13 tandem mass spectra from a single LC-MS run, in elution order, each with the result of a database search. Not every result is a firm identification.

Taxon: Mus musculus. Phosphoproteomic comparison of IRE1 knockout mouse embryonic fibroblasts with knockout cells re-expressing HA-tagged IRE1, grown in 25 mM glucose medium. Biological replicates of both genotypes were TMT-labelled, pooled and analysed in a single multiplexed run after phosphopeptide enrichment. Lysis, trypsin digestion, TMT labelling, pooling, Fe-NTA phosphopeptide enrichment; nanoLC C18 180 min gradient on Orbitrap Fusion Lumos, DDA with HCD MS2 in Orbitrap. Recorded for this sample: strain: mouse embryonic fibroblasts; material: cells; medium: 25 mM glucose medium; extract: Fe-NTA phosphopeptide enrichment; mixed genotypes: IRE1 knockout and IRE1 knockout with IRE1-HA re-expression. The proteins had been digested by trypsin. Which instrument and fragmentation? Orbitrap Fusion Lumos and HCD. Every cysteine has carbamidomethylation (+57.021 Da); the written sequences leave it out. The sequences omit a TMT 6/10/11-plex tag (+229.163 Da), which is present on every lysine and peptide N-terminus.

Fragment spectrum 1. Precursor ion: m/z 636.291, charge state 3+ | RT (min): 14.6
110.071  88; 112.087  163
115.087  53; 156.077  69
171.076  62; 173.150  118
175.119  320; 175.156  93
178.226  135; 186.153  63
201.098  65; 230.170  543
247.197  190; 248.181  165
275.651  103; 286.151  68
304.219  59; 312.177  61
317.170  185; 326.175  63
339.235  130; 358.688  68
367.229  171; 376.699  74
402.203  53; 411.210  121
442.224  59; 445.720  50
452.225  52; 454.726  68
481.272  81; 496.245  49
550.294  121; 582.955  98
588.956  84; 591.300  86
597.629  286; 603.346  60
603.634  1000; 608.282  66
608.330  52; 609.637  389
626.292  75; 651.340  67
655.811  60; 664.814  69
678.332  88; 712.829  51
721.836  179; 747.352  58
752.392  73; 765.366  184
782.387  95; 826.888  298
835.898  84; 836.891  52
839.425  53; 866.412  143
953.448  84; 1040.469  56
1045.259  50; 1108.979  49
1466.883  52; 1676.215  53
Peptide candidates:
#1 HNS[+79.9663]TTSSTSSGGYRR [90%]
#2 HNST[+79.9663]TSSTSSGGYRR [5%]
The fragments leave the site open.
Share of listed intensity explained: 53%
Residues the ladder does not order: S3-S7, G11-R14
Peak identities (best match): 110.07 [H immonium] | 112.09 [R-NH3 immonium] | 175.12 [y1] | 230.17 [cleaved tag] | 275.65 [b3-H3PO4++] | 326.18 [b4-H3PO4++] | 339.24 [a1] | 367.23 [b1] | 376.70 [b5-H3PO4++] | 442.22 [y8++] | 481.27 [b2] | 550.29 [b3-H3PO4] | 591.30 [y5-NH3] | 603.63 [parent-H3PO4+++] | 608.33 [y5] | 651.34 [b4-H3PO4] | 664.81 [y13-H3PO4++] | 678.33 [y6-NH3] | 721.84 [y14-H3PO4++] | 752.39 [b5-H3PO4] | 765.37 [y7-NH3] | 782.39 [y7] | 839.43 [b6-H3PO4] | 866.41 [y8-NH3] | 953.45 [y9-NH3] | 1040.47 [y10-NH3]

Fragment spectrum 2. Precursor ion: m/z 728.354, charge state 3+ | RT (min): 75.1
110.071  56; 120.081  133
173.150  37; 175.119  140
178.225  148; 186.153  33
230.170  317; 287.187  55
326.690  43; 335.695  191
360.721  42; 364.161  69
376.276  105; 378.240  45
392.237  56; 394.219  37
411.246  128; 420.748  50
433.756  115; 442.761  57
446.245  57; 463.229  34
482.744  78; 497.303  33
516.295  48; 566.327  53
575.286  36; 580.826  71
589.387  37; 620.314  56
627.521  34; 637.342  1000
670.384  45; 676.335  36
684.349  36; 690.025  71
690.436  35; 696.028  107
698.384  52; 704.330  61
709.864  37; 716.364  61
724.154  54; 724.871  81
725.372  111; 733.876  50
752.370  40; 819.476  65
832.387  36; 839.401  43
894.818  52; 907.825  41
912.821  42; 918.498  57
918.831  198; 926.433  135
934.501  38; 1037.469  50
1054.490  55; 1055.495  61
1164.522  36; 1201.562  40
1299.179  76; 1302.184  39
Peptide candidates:
#1 RQSS[+79.9663]LTFQSSDPEHVR [80%]
#2 RQS[+79.9663]SLTFQSSDPEHVR [20%]
The fragments leave the site open.
From protein: Cordon-bleu protein-like 1 (Cobll1, Q3UMF0)
Protein positions: 1212-1227
Peak identities (best match): 110.07 [H immonium] | 120.08 [F immonium] | 175.12 [y1] | 230.17 [cleaved tag] | 335.70 [b4-H3PO4++] | 364.16 [int. PEH] | 392.24 [b5-H3PO4++] | 394.22 [y3-NH3] | 411.25 [y3] | 442.76 [b6-H3PO4++] | 463.23 [int. PEHV] | 482.74 [b6-H2O++] | 497.30 [b2-NH3] | 516.30 [b7-H3PO4++] | 620.31 [y5-NH3] | 637.34 [y5] | 670.38 [b4-H3PO4] | 724.87 [b11-H3PO4++] | 725.37 [b11-H3PO4++ isotope] | 752.37 [y6] | 839.40 [y7] | 926.43 [y8] | 1037.47 [y9-NH3] | 1054.49 [y9] | 1055.50 [y9 isotope] | 1201.56 [y10]

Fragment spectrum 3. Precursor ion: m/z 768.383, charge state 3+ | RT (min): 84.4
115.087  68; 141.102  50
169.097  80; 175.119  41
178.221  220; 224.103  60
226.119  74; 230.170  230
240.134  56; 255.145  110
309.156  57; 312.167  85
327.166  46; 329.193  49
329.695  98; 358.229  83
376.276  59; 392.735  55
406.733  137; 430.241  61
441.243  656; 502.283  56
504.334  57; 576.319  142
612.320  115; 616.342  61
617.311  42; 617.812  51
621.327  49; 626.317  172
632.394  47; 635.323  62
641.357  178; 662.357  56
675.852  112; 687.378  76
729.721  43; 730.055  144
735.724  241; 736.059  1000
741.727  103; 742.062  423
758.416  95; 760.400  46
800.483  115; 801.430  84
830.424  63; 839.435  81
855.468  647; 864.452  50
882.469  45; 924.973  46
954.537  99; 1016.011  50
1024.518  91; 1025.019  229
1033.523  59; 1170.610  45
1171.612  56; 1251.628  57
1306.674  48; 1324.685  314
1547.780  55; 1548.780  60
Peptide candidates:
#1 QGSRPGS[+79.9663]PGSEVPAASVTGPR [99%]
Share of listed intensity explained: 52%
From protein: WD repeat-containing protein 90 (Wdr90, Q6ZPG2)
Protein positions: 14-34
Residues the ladder does not order: G2-S3, P5-G6, P8-G9, S10-E11, S16-V17, G19-P20
Peak identities: 141.10 [int. PA-CO] | 169.10 [int. PA] | 175.12 [y1] | 230.17 [cleaved tag] | 240.13 [int. PAA] | 255.15 [y2-NH3] | 312.17 [y3-NH3] | 327.17 [int. PAAS] | 329.19 [y3] | 329.70 [b4++] | 358.23 [b1] | 406.73 [b6++] | 430.24 [y4] | 441.24 [b7-H3PO4++] | 502.28 [b3] | 616.34 [y6] | 626.32 [b11-H3PO4++] | 641.36 [b4-NH3] | 675.85 [b12-H3PO4++] | 687.38 [y7] | 735.72 [parent-H3PO4+++] | 758.42 [y8] | 855.47 [y9] | 954.54 [y10] | 1170.61 [y12] | 1171.61 [y12 isotope] | 1251.63 [b11-H3PO4] | 1306.67 [y14-H2O] | 1324.69 [y14] | 1547.78 [y17-H3PO4] | 1548.78 [y17-H3PO4 isotope]

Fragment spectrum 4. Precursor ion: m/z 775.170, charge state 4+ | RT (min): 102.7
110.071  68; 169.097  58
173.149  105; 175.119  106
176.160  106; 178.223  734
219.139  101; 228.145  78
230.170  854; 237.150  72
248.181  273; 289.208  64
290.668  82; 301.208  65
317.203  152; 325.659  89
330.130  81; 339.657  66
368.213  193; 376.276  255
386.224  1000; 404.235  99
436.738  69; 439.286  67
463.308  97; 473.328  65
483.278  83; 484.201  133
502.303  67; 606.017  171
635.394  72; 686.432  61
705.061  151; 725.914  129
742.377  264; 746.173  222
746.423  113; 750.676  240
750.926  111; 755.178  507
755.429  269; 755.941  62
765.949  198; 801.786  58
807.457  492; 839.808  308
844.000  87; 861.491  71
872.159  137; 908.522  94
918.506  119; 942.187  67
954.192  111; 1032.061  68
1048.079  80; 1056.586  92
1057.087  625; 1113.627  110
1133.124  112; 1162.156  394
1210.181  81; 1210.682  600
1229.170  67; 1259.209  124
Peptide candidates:
#1 SS[+79.9663]PPPPLPAEERPGTKGPETASK [98%]
Share of listed intensity explained: 61%
From protein: Protein capicua homolog (Cic, Q924A2)
Protein positions: 2147-2169
Residues the ladder does not order: P8-E10, P13-K16, P18-E19, T20-A21
Peak identities: 169.10 [int. PA] | 230.17 [cleaved tag] | 289.21 [a1] | 317.20 [b1] | 330.13 [int. AEE] | 376.28 [y1] | 386.22 [b2-H3PO4] | 463.31 [y2] | 483.28 [b3-H3PO4] | 484.20 [b2] | 502.30 [int. PPPPL] | 606.02 [y13+++] | 635.39 [y4] | 705.06 [y16+++] | 746.42 [y5-H2O] | 750.68 [parent-H3PO4++++] | 750.93 [parent-H3PO4++++ isotope] | 765.95 [y11++] | 807.46 [y19+++] | 839.81 [y20+++] | 844.00 [y12++] | 861.49 [y6] | 872.16 [y21+++] | 908.52 [y13++] | 918.51 [y7] | 1048.08 [y16-H2O++] | 1057.09 [y16++] | 1113.63 [y17++] | 1162.16 [y18++] | 1210.68 [y19++] | 1259.21 [y20++]

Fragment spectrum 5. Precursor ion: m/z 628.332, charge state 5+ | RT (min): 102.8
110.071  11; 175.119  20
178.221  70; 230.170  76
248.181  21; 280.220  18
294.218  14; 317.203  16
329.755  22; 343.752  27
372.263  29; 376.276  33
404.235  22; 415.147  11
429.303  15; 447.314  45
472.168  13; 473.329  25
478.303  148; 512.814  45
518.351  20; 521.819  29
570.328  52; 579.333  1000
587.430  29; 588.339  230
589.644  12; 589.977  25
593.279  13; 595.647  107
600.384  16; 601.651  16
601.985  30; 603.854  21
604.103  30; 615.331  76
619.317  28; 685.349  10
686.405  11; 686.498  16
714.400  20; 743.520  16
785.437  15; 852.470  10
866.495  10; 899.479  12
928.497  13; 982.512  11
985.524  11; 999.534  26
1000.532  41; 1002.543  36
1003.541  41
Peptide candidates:
#1 SSPNVANQPPSPGGKGPYTS[+79.9663]GTAAK [40%]
#2 SSPNVANQPPSPGGKGPYT[+79.9663]SGTAAK [20%]
#3 SSPNVANQPPS[+79.9663]PGGKGPYTSGTAAK [15%]
#4 SSPNVANQPPSPGGKGPYTSGT[+79.9663]AAK [10%]
The fragments leave the site open.
From protein: Afadin (Afdn, Q9QZQ1)
Protein positions: 1172-1196
Peak identities (best match): 230.17 [cleaved tag] | 317.20 [b1] | 376.28 [y1] | 404.24 [b2] | 429.30 [y2-H2O] | 447.31 [y2] | 518.35 [y3] | 615.33 [b4] | 686.41 [a5] | 714.40 [b5] | 785.44 [b6] | 866.50 [y14-H3PO4++] | 899.48 [b7]

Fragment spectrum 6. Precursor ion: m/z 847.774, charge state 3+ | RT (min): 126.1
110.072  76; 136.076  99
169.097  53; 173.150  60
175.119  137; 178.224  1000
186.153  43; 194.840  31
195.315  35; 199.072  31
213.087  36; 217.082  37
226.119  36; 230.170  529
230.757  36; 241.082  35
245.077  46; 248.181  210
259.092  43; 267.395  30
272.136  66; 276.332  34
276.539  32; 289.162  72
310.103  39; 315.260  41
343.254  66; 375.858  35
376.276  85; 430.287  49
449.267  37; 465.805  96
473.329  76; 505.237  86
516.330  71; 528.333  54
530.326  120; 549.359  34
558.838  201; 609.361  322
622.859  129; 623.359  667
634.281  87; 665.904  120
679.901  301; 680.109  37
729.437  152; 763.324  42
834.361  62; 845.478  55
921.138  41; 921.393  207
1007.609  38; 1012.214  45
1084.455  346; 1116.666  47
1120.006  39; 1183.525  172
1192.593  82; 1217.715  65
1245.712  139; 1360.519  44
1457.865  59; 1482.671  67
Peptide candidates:
#1 LKTEEGEIVYSAEESENR [99%]
Share of listed intensity explained: 57%
From protein: Heterogeneous nuclear ribonucleoprotein L-like (Hnrnpll, Q921F4)
Protein positions: 27-44
Residues the ladder does not order: K2-E4, S15-E16
Peak identities: 136.08 [Y immonium] | 175.12 [y1] | 199.07 [int. ES-H2O] | 217.08 [int. ES] | 230.17 [cleaved tag] | 241.08 [int. EE-H2O] | 259.09 [int. EE] | 272.14 [y2-NH3] | 289.16 [y2] | 315.26 [a1] | 343.25 [b1] | 465.81 [b4++] | 505.24 [y4] | 530.33 [b5++] | 558.84 [b6++] | 623.36 [b7++] | 634.28 [y5] | 679.90 [b8++] | 729.44 [b9++] | 763.32 [y6] | 834.36 [y7] | 845.48 [b11-H2O++] | 921.39 [y8] | 1084.46 [y9] | 1116.67 [b6] | 1183.53 [y10] | 1217.72 [a7] | 1245.71 [b7] | 1457.87 [b9] | 1482.67 [y13]

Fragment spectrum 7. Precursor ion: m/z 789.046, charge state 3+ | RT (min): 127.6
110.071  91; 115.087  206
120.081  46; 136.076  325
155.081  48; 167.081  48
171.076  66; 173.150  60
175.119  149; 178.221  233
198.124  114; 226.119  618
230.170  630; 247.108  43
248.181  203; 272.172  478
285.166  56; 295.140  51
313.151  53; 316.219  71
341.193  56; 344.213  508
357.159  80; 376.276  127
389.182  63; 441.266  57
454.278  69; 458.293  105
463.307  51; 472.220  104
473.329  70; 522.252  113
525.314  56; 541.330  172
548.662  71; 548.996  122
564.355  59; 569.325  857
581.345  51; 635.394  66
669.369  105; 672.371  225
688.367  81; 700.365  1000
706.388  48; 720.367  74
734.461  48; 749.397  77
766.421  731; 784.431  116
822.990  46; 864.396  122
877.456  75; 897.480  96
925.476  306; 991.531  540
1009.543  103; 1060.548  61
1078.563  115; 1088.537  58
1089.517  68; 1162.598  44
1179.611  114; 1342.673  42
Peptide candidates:
#1 NPQMPQYTSPQPGSALS[+79.9663]PR [99%]
Share of listed intensity explained: 75%
From protein: AT-rich interactive domain-containing protein 1A (Arid1a, A2BH40)
Protein positions: 757-775
Residues the ladder does not order: P5-Q6, T8-S9, P10-Q11, P12-S17
Peak identities: 136.08 [Y immonium] | 155.08 [int. PG] | 175.12 [y1] | 198.12 [int. PQ-CO] | 226.12 [int. PQ] | 230.17 [cleaved tag] | 272.17 [y2] | 295.14 [int. SPQ-H2O] | 313.15 [int. SPQ] | 316.22 [a1] | 341.19 [y3-H3PO4] | 344.21 [b1] | 357.16 [int. PQM] | 389.18 [int. PQY] | 441.27 [b2] | 454.28 [y4-H3PO4] | 525.31 [y5-H3PO4] | 541.33 [a3] | 569.33 [b3] | 669.37 [y7-H3PO4] | 672.37 [a4] | 700.37 [b4] | 766.42 [y8-H3PO4] | 864.40 [y8] | 897.48 [a6] | 925.48 [b6] | 991.53 [y10-H3PO4] | 1060.55 [a7] | 1078.56 [y11-H3PO4] | 1088.54 [b7] | 1089.52 [y10] | 1179.61 [y12-H3PO4] | 1342.67 [y13-H3PO4]

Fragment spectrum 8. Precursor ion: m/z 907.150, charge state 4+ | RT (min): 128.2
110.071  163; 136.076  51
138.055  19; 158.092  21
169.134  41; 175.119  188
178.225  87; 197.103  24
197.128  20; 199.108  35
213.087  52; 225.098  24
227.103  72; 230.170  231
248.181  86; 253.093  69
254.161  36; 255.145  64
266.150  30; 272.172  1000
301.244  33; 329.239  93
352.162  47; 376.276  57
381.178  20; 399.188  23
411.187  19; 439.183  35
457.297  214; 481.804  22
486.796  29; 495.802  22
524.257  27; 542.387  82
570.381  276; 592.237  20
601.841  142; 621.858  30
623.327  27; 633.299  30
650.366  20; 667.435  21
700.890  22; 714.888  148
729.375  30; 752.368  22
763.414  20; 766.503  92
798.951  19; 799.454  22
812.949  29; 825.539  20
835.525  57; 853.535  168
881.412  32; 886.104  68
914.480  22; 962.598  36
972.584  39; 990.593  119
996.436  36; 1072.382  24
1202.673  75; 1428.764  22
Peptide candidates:
#1 VQIPVSHPDPEPVSDNEDDSY[+79.9663]DEEVHDPR [40%]
#2 VQIPVSHPDPEPVS[+79.9663]DNEDDSYDEEVHDPR [30%]
#3 VQIPVSHPDPEPVSDNEDDS[+79.9663]YDEEVHDPR [25%]
The fragments leave the site open.
From protein: Tight junction protein 1 (Tjp1, P39447)
Protein positions: 112-140
Peak identities (best match): 110.07 [H immonium] | 136.08 [Y immonium] | 158.09 [y1-NH3] | 169.13 [int. PV-CO] | 175.12 [y1] | 197.10 [int. SH-CO] | 197.13 [int. PV] | 199.11 [int. PE-CO] | 213.09 [int. PD] | 225.10 [int. SH] | 227.10 [int. PE] | 230.17 [cleaved tag] | 253.09 [int. HD] | 254.16 [y2-H2O] | 255.15 [y2-NH3] | 272.17 [y2] | 301.24 [a1] | 329.24 [b1] | 352.16 [int. VHD] | 399.19 [int. PVSD] | 439.18 [int. PDPE] | 457.30 [b2] | 486.80 [b7-H2O++] | 495.80 [b7++] | 524.26 [y4] | 542.39 [a3] | 570.38 [b3] | 601.84 [b9++] | 623.33 [y5] | 633.30 [int. PVSHPD] | 650.37 [b10++] | 667.44 [b4] | 714.89 [b11++] | 752.37 [y6] | 763.41 [b12++] | 766.50 [b5] | 812.95 [b13++] | 825.54 [a6] | 835.53 [b6-H2O] | 853.54 [b6] | 881.41 [y7] | 962.60 [a7] | 972.58 [b7-H2O] | 990.59 [b7] | 996.44 [y8] | 1202.67 [b9] | 1428.76 [b11]

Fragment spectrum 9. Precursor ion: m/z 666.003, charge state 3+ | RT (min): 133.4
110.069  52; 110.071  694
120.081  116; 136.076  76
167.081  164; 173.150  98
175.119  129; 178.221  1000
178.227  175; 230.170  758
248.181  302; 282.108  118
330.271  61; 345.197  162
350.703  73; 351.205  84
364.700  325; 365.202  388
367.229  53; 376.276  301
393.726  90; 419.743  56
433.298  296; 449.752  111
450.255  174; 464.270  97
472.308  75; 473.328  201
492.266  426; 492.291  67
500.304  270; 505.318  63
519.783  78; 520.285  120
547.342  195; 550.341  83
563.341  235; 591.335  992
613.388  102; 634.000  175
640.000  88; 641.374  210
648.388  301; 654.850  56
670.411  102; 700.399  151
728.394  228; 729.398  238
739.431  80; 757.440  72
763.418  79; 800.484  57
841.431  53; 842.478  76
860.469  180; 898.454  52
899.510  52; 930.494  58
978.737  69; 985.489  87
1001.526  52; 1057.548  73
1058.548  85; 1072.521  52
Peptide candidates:
#1 DFVHLGAS[+79.9663]PDTNGK [99%]
Share of listed intensity explained: 51%
From protein: Interferon regulatory factor 3 (Irf3, P70671)
Protein positions: 116-129
Residues the ladder does not order: L5-G6, A7-S8
Peak identities: 110.07 [H immonium] | 120.08 [F immonium] | 230.17 [cleaved tag] | 345.20 [b1] | 364.70 [b4++] | 376.28 [y1] | 433.30 [y2] | 449.75 [b6++] | 464.27 [a2] | 492.27 [b2] | 519.78 [b8-H3PO4++] | 547.34 [y3] | 563.34 [a3] | 591.34 [b3] | 648.39 [y4] | 700.40 [a4] | 728.39 [b4] | 763.42 [y5] | 860.47 [y6] | 1057.55 [y9-H3PO4] | 1058.55 [y9-H3PO4 isotope]

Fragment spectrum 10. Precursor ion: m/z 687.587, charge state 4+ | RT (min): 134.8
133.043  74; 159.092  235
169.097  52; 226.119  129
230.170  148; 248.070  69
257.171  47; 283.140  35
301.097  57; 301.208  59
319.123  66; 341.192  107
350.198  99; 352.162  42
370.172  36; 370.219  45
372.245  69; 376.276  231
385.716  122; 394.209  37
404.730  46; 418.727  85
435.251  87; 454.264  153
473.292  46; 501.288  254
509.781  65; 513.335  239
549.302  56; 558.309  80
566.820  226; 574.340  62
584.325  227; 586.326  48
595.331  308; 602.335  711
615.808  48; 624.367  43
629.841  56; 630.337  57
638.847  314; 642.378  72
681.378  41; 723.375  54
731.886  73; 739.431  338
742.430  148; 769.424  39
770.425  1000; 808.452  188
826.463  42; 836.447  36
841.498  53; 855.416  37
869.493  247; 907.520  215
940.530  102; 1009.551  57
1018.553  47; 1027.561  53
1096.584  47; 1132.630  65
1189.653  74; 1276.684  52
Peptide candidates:
#1 AAETPAVASCWSGPQVS[+79.9663]PEHK [99%]
Share of listed intensity explained: 84%
From protein: Serine/arginine repetitive matrix protein 2 (Srrm2, Q8BTI8)
Protein positions: 1253-1273
Residues the ladder does not order: P5-A6, C10-G13, P14-S17
Peak identities: 133.04 [C(cam) immonium] | 159.09 [W immonium] | 169.10 [int. PA] | 226.12 [int. PQ] | 230.17 [cleaved tag] | 248.07 [int. SC] | 257.17 [y2++] | 283.14 [int. GPQ] | 301.21 [b1] | 370.17 [int. SGPQ] | 370.22 [y4++] | 372.25 [b2] | 376.28 [y1] | 404.73 [y5-H3PO4++] | 454.26 [y6-H3PO4++] | 473.29 [a3] | 501.29 [b3] | 513.34 [y2] | 566.82 [y8-H3PO4++] | 574.34 [a4] | 584.33 [b4-H2O] | 595.33 [y9-H3PO4++] | 602.34 [b4] | 615.81 [y8++] | 624.37 [y3-H2O] | 638.85 [y10-H3PO4++] | 642.38 [y3] | 681.38 [b5-H2O] | 731.89 [y11-H3PO4++] | 739.43 [y4] | 742.43 [a6] | 770.43 [b6] | 808.45 [y5-H3PO4] | 841.50 [a7] | 855.42 [y13-H3PO4++] | 869.49 [b7] | 907.52 [y6-H3PO4] | 940.53 [b8] | 1009.55 [b9-H2O] | 1027.56 [b9] | 1132.63 [y8-H3PO4] | 1189.65 [y9-H3PO4] | 1276.68 [y10-H3PO4]

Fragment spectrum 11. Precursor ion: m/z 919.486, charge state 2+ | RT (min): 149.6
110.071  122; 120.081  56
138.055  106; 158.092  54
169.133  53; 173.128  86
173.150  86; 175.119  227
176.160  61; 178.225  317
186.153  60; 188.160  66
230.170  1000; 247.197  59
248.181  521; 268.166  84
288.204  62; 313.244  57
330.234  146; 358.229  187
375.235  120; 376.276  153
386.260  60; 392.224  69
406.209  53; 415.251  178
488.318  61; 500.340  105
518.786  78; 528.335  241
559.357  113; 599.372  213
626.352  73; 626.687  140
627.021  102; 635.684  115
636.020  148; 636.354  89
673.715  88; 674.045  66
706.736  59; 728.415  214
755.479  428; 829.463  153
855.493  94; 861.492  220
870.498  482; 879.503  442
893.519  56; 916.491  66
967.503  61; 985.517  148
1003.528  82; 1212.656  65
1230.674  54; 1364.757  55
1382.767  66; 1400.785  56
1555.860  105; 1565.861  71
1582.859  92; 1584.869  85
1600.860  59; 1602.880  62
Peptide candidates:
#1 QGLAETSS[+79.9663]PVAISLR [95%]
Share of listed intensity explained: 49%
From protein: Pericentriolar material 1 protein (Pcm1, Q9R0L6)
Protein positions: 852-866
Residues the ladder does not order: P9-V10
Peak identities: 158.09 [y1-NH3] | 175.12 [y1] | 230.17 [cleaved tag] | 268.17 [int. PVA] | 288.20 [y2] | 330.23 [a1] | 358.23 [b1] | 375.24 [y3] | 415.25 [b2] | 488.32 [y4] | 500.34 [a3] | 528.34 [b3] | 559.36 [y5] | 599.37 [b4] | 728.42 [b5] | 755.48 [y7] | 829.46 [b6] | 870.50 [parent-H3PO4++] | 916.49 [b7] | 985.52 [b8-H3PO4] | 1212.66 [y12-H3PO4] | 1382.77 [y14-H3PO4]

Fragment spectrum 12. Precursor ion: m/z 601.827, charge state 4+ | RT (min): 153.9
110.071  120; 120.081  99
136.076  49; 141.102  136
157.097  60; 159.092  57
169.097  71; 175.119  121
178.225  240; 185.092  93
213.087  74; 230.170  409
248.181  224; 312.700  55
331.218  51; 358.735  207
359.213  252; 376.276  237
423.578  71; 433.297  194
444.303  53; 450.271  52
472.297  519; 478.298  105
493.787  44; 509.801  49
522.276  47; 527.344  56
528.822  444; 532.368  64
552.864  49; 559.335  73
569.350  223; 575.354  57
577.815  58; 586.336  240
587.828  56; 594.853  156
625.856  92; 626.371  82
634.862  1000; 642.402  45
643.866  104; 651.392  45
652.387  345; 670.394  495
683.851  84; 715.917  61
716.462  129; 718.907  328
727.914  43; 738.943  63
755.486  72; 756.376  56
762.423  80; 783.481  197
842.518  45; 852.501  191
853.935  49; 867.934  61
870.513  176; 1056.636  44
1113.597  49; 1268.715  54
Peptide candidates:
#1 ELPTLSPAPDTGLS[+79.9663]PSKR [95%]
Share of listed intensity explained: 70%
From protein: Phosphatidylinositol 4-kinase beta (Pi4kb, Q8BKC8)
Protein positions: 253-270
Residues the ladder does not order: P7-A8, P9-D10, T11-S14, P15-K17
Peak identities: 141.10 [int. PA-CO] | 157.10 [int. SP-CO] | 169.10 [int. PA] | 175.12 [y1] | 185.09 [int. SP] | 213.09 [int. PD] | 230.17 [cleaved tag] | 331.22 [a1] | 358.74 [y4++] | 359.21 [b1] | 444.30 [a2] | 472.30 [b2] | 478.30 [y7-H3PO4++] | 528.82 [y8-H3PO4++] | 569.35 [b3] | 577.82 [y8++] | 586.34 [y9-H3PO4++] | 634.86 [y10-H3PO4++] | 642.40 [a4] | 652.39 [b4-H2O] | 670.39 [b4] | 683.85 [y10++] | 716.46 [y4] | 718.91 [y12-H3PO4++] | 755.49 [a5] | 762.42 [y13-H3PO4++] | 783.48 [b5] | 842.52 [a6] | 852.50 [b6-H2O] | 870.51 [b6] | 1056.64 [y8-H3PO4] | 1268.72 [y10-H3PO4]

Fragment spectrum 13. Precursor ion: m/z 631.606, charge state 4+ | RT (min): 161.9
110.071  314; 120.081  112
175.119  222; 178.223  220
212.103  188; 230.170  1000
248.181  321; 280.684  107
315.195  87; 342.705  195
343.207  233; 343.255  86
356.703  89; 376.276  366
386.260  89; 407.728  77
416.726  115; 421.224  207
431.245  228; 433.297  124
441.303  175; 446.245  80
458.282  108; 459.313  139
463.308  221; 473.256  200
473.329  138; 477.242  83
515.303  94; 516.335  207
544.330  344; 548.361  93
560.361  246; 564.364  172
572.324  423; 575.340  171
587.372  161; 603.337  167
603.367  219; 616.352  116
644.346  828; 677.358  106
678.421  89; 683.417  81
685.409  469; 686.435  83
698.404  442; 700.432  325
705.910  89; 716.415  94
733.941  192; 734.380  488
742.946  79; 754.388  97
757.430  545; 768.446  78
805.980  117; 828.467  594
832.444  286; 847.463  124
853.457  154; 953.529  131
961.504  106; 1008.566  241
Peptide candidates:
#1 LDGELAITKPNVSS[+79.9663]PSK [95%]
Share of listed intensity explained: 36%
From protein: EH domain-binding protein 1 (Ehbp1, Q69ZW3)
Protein positions: 752-768
Residues the ladder does not order: I7-K9, P10-N11, V12-S14
Peak identities: 230.17 [cleaved tag] | 280.68 [y3++] | 315.20 [y4-H3PO4++] | 343.26 [b1] | 376.28 [y1] | 458.28 [b2] | 463.31 [y2] | 515.30 [b3] | 560.36 [y3] | 616.35 [a4] | 644.35 [b4] | 700.43 [b9++] | 716.42 [y5-H3PO4] | 742.95 [y10-H3PO4++] | 757.43 [b5] | 805.98 [b11++] | 828.47 [b6]